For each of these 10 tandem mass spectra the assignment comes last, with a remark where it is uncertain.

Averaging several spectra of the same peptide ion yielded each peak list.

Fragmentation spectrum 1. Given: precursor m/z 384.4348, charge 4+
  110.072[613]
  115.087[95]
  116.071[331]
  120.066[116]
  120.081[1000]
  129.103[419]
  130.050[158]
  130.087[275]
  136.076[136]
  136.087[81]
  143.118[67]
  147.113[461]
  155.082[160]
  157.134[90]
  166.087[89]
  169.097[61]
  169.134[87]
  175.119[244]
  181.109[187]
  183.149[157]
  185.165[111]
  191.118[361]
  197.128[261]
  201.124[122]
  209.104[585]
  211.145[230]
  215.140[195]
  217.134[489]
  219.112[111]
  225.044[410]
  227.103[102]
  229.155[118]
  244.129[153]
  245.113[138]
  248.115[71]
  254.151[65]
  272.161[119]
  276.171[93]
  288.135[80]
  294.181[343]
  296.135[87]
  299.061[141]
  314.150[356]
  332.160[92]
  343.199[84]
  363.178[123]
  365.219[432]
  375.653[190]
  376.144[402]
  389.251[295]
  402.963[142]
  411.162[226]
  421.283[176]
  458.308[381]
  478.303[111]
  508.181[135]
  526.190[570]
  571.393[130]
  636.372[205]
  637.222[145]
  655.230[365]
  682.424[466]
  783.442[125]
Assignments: {"y_1 +K": 147.113, "y_2 +F": 294.181, "y_3 +A": 365.219, "y_4 +L": 478.303, "y_6 +SA": 636.372, "y_7 +F": 783.442, "b_2 +HA": 209.104, "b_3 +S": 296.135, "b_4 +D": 411.162, "b_5 +D": 526.190, "b_6 +E": 655.230, "y_1-H2O": 129.103, "y_1-NH3": 130.087, "y_2-H2O": 276.171, "b_5-H2O": 508.181, "b_6-H2O": 637.222, "a_2": 181.109, "int AF-CO": 191.118, "int AF": 219.112, "int EP": 227.103, "int SAL-H2O": 254.151, "int SAL": 272.161, "int PFS-H2O": 314.150, "int PFS": 332.160, "int SALA": 343.199, "Imm-H": 110.072, "Imm-F": 120.081}
Proposed sequence: HASDDEPFSALAFK (0.99)
Share of listed intensity explained: 53%

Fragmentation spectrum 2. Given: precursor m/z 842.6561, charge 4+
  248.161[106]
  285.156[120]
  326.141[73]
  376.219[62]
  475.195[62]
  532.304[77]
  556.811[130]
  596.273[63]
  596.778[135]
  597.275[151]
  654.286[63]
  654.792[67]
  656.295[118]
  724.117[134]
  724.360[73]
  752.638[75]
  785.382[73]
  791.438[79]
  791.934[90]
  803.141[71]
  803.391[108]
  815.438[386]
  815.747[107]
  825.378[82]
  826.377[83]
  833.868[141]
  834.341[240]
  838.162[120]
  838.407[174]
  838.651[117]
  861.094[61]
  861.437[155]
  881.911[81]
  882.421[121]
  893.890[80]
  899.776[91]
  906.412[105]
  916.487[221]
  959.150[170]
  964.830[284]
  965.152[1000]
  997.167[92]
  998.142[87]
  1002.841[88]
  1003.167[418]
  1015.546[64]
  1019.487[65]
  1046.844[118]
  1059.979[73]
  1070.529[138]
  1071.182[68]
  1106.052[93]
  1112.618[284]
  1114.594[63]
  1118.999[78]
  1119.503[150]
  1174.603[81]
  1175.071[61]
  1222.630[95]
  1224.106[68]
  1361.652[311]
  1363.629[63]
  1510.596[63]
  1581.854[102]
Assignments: {"y_2 +TK": 248.161, "y_3 +Q": 376.219, "y_5 +GV": 532.304, "y_7 +PW": 815.438, "y_8 +T": 916.487, "y_9 +V": 1015.546, "y_10 +P": 1112.618, "y_10^2+": 556.811, "y_14": 1581.854, "y_14^2+": 791.438, "y_23^2+": 1222.630, "y_24^3+ +H": 861.094, "y_27^3+ +PVD": 964.830, "y_28^3+ +N(deam)": 1003.167, "y_29^3+ +M": 1046.844, "y_29^4+": 785.382, "y_30^3+ +A": 1070.529, "y_30^4+": 803.141, "b_18^2+": 893.890, "b_18^3+": 596.273, "b_21^2+ +FGK": 1059.979, "b_28^3+": 965.152, "b_29^3+ +V": 998.142, "b_7-H2O": 654.286, "b_9-H2O": 906.412, "b_14-H2O^2+": 656.295, "b_22-H2O^2+": 1119.503, "prec-H2O^4+": 838.162, "prec-NH3^4+": 838.407, "int GVQ": 285.156, "y_14^2+ 13C": 791.934, "y_30^4+ 13C": 803.391, "prec-NH3^4+ 13C": 838.651, "y_24^3+ 13C": 861.437}
Proposed sequence: GTAMN(deam)PVDHPHGGGEGRN(deam)FGKHPVTPWGVQTK (0.90)
Share of listed intensity explained: 64%

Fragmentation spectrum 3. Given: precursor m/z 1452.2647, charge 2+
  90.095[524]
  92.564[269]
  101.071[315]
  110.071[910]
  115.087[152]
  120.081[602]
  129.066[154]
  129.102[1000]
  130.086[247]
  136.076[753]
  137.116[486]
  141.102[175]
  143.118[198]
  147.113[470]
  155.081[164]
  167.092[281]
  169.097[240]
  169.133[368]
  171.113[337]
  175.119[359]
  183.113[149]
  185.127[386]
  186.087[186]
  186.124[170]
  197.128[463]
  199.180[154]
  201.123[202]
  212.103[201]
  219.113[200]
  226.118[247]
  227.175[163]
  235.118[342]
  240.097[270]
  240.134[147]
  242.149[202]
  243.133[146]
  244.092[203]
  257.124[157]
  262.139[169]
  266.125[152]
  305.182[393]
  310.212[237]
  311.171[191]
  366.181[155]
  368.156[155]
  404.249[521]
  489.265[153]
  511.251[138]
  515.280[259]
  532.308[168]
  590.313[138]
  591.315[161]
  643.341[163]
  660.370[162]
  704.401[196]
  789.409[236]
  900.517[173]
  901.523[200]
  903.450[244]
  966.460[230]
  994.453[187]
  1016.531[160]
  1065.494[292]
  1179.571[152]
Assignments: {"y_1 +K": 147.113, "y_3 +GT": 305.182, "y_4 +V": 404.249, "y_5 +Q": 532.308, "y_6 +Q": 660.370, "y_7 +E": 789.409, "y_8 +N": 903.450, "y_9 +L": 1016.531, "b_2 +GL": 171.113, "b_11": 994.453, "b_12 +A": 1065.494, "y_1-H2O": 129.102, "y_1-NH3": 130.086, "y_5-NH3": 515.280, "y_6-NH3": 643.341, "a_2": 143.118, "a_11": 966.460, "int GHA": 266.125, "Imm-Q": 101.071, "Imm-H": 110.071}
Proposed sequence: GLGVSGEAEGHALLLGNQALLNEQQVGTK (0.90)
Share of listed intensity explained: 38%

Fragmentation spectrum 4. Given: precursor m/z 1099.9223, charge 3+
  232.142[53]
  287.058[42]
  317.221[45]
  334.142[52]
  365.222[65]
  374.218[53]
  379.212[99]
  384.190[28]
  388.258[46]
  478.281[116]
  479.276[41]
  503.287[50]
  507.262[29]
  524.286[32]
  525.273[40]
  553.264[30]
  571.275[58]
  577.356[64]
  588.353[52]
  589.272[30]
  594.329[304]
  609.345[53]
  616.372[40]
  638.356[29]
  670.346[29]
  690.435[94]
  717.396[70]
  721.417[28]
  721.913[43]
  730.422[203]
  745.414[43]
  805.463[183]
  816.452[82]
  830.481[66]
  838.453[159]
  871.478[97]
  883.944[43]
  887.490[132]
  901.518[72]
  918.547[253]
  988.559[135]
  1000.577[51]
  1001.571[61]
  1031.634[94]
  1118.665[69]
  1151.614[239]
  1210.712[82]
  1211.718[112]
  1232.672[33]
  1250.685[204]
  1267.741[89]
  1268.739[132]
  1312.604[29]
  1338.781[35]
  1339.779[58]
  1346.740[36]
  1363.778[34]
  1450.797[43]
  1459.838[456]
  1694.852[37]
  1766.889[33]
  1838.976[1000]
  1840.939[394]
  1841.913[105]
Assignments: {"y_2 +GR": 232.142, "y_3 +F": 379.212, "y_4 +V": 478.281, "y_5 +V": 577.356, "y_6 +L": 690.435, "y_7 +D": 805.463, "y_8 +L": 918.547, "y_9 +L": 1031.634, "y_10 +S": 1118.665, "y_13 +GGN": 1346.740, "y_14 +L": 1459.838, "y_14^2+": 730.422, "y_8-NH3": 901.518, "y_14-H2O^2+": 721.417, "y_14-NH3^2+": 721.913, "y_4 13C": 479.276}
Proposed sequence: GLFAVGEIAC(cam)VSVHGANRLGGNSLLDLVVFGR (0.90)
Share of listed intensity explained: 29%

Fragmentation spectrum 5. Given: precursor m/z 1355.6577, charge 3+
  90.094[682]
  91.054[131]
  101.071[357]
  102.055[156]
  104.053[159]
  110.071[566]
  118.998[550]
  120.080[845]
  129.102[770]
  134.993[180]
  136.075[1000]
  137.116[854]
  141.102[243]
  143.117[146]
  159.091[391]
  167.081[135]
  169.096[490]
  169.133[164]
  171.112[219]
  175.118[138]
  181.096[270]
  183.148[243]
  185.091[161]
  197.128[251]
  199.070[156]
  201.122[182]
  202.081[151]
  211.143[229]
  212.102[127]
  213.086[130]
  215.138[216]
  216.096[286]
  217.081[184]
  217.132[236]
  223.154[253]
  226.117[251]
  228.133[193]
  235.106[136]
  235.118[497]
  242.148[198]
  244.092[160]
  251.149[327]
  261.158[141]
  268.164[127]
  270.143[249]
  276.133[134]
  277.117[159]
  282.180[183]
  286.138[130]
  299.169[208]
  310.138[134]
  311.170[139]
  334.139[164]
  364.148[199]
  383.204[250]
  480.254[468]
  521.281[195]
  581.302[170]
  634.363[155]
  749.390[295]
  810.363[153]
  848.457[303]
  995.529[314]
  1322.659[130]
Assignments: {"y_4": 383.204, "y_5 +P": 480.254, "y_6 +T": 581.302, "b_2 +HL": 251.149, "b_6": 521.281, "b_7 +I": 634.363, "b_8 +D": 749.390, "b_9 +V": 848.457, "b_10 +F": 995.529, "b_13 +PTE": 1322.659, "y_3-H2O": 228.133, "a_2": 223.154, "int LAG": 242.148, "int PAT": 270.143, "int TSP": 286.138, "Imm-E": 102.055, "Imm-H": 110.071, "Imm-F": 120.080}
Proposed sequence: HLAGAAIDVFPTEPATNSDPFTSPLCEFDN(deam)VLLTPHIGG (0.50) / HLAGAAIDVFPTEPATN(deam)SDPFTSPLCEFDNVLLTPHIGG (0.40)
The fragments leave the site open.

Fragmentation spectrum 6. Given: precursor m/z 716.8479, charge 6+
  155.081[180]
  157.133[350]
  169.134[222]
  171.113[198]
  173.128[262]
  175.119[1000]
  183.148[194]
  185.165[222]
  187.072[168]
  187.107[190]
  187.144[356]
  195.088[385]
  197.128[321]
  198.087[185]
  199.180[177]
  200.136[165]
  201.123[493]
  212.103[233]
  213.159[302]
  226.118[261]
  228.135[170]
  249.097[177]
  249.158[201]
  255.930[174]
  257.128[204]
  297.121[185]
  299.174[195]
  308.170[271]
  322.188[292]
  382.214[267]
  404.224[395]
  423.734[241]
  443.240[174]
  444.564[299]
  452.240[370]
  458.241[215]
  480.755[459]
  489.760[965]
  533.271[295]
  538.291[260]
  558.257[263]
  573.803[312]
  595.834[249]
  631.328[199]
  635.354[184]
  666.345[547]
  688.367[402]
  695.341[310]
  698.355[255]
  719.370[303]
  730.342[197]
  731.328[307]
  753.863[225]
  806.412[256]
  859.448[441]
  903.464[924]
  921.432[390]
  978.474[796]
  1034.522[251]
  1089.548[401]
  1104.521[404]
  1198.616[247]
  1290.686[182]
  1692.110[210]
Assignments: {"y_1 +R": 175.119, "y_4 +SAA": 404.224, "y_5 +E": 533.271, "y_7 +SV": 719.370, "y_9 +SD": 921.432, "y_11^2+ +HG": 558.257, "b_5": 635.354, "b_7^2+ +GA": 382.214, "b_9^2+ +TN": 489.760, "b_10^2+ +P": 538.291, "b_11^2+ +A": 573.803, "b_13^2+ +NA": 666.345, "b_13^3+": 444.564, "b_8-H2O^2+": 423.734, "b_9-H2O^2+": 480.755, "int ANA": 257.128, "int NAL": 299.174}
Proposed sequence: HRDLLGATNPANALAGTLRADYADSLTEN(deam)GTHGSDSVESAAR (0.85) / none of these (0.15)
Share of listed intensity explained: 33%

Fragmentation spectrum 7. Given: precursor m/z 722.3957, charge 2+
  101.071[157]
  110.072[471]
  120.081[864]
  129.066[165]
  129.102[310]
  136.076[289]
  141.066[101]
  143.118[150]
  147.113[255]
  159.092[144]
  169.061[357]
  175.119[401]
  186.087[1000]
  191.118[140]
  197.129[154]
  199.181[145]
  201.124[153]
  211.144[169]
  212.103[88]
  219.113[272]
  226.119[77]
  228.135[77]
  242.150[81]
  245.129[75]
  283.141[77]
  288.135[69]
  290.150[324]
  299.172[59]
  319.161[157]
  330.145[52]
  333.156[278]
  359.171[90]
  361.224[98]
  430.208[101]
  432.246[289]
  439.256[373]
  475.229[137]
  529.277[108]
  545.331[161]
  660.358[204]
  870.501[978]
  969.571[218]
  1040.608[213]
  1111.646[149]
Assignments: {"y_1 +K": 147.113, "y_3 +GD": 319.161, "y_4 +L": 432.246, "y_5 +I": 545.331, "y_6 +N(deam)": 660.358, "y_8 +PL": 870.501, "y_9 +V": 969.571, "y_10 +A": 1040.608, "y_11 +A": 1111.646, "b_2 +GQ": 186.087, "b_3 +F": 333.156, "b_5 +AA": 475.229, "y_1-H2O": 129.102, "b_2-NH3": 169.061, "int FA-CO": 191.118, "int VP": 197.129, "int PL": 211.144, "int FA": 219.113, "int AAV": 242.150, "int FAA": 290.150, "int PLN(deam)I": 439.256, "Imm-Q": 101.071, "Imm-F": 120.081}
Proposed sequence: GQFAAVPLN(deam)ILGDK (0.99)
Share of listed intensity explained: 71%

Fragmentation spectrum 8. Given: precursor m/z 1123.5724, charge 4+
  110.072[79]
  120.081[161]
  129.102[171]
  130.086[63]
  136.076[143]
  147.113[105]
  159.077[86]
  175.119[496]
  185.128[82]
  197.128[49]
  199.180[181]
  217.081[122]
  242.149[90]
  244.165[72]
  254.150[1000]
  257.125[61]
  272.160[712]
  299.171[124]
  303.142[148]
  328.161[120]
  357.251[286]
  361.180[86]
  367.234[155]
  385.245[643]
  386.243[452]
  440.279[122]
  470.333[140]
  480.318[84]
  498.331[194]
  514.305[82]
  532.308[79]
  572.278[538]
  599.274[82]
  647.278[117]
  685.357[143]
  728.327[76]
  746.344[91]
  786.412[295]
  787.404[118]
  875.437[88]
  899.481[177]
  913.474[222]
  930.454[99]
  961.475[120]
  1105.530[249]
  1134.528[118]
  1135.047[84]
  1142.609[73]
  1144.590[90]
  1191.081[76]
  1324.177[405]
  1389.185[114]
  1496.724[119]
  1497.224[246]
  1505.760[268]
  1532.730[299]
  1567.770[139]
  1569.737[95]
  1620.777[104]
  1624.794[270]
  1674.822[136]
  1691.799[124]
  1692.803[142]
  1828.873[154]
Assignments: {"y_1 +R": 175.119, "y_3 +AD": 361.180, "y_7": 787.404, "y_10 +ELL": 1142.609, "y_16": 1692.803, "y_21^2+": 1134.528, "y_22^2+ +I": 1191.081, "y_26^2+": 1389.185, "y_28^2+ +SE": 1497.224, "y_29^2+ +A": 1532.730, "y_31^2+ +LA": 1624.794, "b_2 +GT": 159.077, "b_3 +I": 272.160, "b_4 +I": 385.245, "b_5 +I": 498.331, "b_13": 1144.590, "y_16-H2O": 1674.822, "y_37-H2O^2+": 1828.873, "b_3-H2O": 254.150, "b_4-H2O": 367.234, "b_5-H2O": 480.318, "a_3": 244.165, "a_4": 357.251, "a_5": 470.333, "int LA": 185.128, "int SE": 217.081, "int AAV": 242.149, "int GAGA": 257.125, "int GAAV": 299.171, "Imm-H": 110.072, "Imm-F": 120.081, "Imm-Y": 136.076, "y_21^2+ 13C": 1135.047}
Proposed sequence: GTIIIFGDGAGAAVLAASEEPGIISTHLHADGSYGELLTLPN(deam)ADR (0.90)
Share of listed intensity explained: 57%

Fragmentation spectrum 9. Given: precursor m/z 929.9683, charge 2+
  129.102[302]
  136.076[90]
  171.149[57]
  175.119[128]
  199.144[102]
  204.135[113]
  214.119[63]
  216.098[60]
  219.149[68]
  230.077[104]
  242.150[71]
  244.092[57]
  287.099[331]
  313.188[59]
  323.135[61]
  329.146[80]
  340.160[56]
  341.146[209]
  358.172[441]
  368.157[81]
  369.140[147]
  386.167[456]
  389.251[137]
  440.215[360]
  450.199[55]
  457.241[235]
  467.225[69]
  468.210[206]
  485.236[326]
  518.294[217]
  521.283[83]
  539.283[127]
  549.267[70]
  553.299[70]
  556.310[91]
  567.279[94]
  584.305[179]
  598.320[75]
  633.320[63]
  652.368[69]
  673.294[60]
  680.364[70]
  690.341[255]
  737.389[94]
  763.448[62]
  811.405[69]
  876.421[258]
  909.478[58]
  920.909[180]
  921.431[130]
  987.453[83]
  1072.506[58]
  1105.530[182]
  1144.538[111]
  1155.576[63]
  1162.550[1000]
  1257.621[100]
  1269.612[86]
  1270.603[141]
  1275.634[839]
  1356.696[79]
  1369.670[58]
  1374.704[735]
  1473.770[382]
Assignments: {"y_2 +GK": 204.135, "y_4 +GK": 389.251, "y_5 +E": 518.294, "y_6 +D": 633.320, "y_7 +G": 690.341, "y_8 +W": 876.421, "y_10 +TQ": 1105.530, "y_11 +G": 1162.550, "y_12 +L": 1275.634, "y_13 +V": 1374.704, "y_14 +V": 1473.770, "y_14^2+": 737.389, "b_3 +GN(deam)N": 287.099, "b_4 +V": 386.167, "b_5 +V": 485.236, "b_6 +V": 584.305, "y_1-H2O": 129.102, "y_9-NH3": 987.453, "y_11-H2O": 1144.538, "y_12-H2O": 1257.621, "y_13-H2O": 1356.696, "b_4-H2O": 368.157, "b_4-NH3": 369.140, "b_5-H2O": 467.225, "b_5-NH3": 468.210, "b_6-NH3": 567.279, "b_7-NH3": 680.364, "a_4": 358.172, "a_5": 457.241, "a_6": 556.310, "int VV-CO": 171.149, "int VV": 199.144, "int NV": 214.119, "int N(deam)N": 230.077, "int NVV": 313.188, "int N(deam)NV": 329.146}
Proposed sequence: GN(deam)NVVVLGTQWGDEGKGK (0.90) / GNN(deam)VVVLGTQWGDEGKGK (0.05)
The fragments leave the site open.
Share of listed intensity explained: 75%

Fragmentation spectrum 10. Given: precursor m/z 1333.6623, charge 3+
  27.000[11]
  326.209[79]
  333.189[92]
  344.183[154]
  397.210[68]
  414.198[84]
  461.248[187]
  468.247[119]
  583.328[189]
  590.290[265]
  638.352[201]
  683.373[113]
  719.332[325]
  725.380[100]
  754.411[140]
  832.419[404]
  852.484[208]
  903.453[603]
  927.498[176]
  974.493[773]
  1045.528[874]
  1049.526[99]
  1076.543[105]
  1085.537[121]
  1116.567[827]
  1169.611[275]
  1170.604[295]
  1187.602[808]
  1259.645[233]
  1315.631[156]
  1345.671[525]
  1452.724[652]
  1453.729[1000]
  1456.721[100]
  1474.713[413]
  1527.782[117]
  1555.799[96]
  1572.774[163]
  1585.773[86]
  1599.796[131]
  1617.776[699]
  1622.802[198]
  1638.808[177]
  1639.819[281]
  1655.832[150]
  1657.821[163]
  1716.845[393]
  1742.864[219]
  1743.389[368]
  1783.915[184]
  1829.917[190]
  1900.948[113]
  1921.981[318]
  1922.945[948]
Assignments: {"y_3 +ASR": 333.189, "y_4 +Q": 461.248, "y_5 +E": 590.290, "y_6 +E": 719.332, "y_7 +L": 832.419, "y_8 +A": 903.453, "y_9 +A": 974.493, "y_10 +A": 1045.528, "y_11 +A": 1116.567, "y_12 +A": 1187.602, "y_14 +SA": 1345.671, "y_15 +E": 1474.713, "b_4": 414.198, "b_7 +VGL": 683.373, "b_8 +A": 754.411, "b_13": 1315.631}
Proposed sequence: GIDQVGLAVAEM(ox)DRVTQQNAALVEESAAAAAALEEQASR (0.90)
Share of listed intensity explained: 42%

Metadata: The sample derives from Escherichia coli. For these spectra the fragmentation method was HCD.